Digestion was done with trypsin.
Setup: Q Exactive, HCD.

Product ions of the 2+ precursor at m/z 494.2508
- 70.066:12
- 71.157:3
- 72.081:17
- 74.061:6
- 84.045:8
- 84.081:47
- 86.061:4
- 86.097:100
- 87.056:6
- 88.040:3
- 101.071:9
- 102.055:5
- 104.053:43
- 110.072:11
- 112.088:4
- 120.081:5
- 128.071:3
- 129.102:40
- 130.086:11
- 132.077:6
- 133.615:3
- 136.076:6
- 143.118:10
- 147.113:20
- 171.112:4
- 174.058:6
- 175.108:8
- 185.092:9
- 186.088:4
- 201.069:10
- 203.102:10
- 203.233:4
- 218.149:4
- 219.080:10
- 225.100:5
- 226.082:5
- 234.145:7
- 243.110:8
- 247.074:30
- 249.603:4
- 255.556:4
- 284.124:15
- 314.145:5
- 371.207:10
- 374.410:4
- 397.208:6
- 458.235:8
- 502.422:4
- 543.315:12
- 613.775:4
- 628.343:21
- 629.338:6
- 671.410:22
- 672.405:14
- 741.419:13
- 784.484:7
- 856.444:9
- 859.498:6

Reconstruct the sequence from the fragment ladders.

The neutral mass of the precursor (m/z 494.2508, 2+) is 986.487 Da.

Start at 19.018 (water plus a proton) and follow the y series from the C-terminus:
y1 147.113: +128.095 = K
y2 234.145: +87.032 = S
y3 371.207: +137.062 = H
y4 458.235: +87.028 = S
y6 628.343: +170.108 = a gap that could be A + V, or G + L/I
y7 741.419: +113.076 = L/I
y8 856.444: +115.025 = D
Delta mass, final y ion to intact peptide (MH+): 131.05 = M

Sequence with mass gaps: MDL<gap 170.108>SHSK. Leu and Ile weigh the same, so both are written L.

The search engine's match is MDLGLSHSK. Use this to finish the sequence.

170.108: GL, 170.106 by calculation
Whole peptide: calculated 986.486 Da, measured 986.487.

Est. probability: 0.99
Annotation:
84.081	imm(K-NH3)
86.097	imm(L/I)
88.040	imm(D)
104.053	imm(M)
110.072	imm(H)
129.102	y1-H2O
130.086	y1-NH3
143.118	internal LG-CO
147.113	y1
171.112	internal LG
219.080	a2
225.100	internal SH
234.145	y2
247.074	b2
371.207	y3
458.235	y4
628.343	y6
741.419	y7
856.444	y8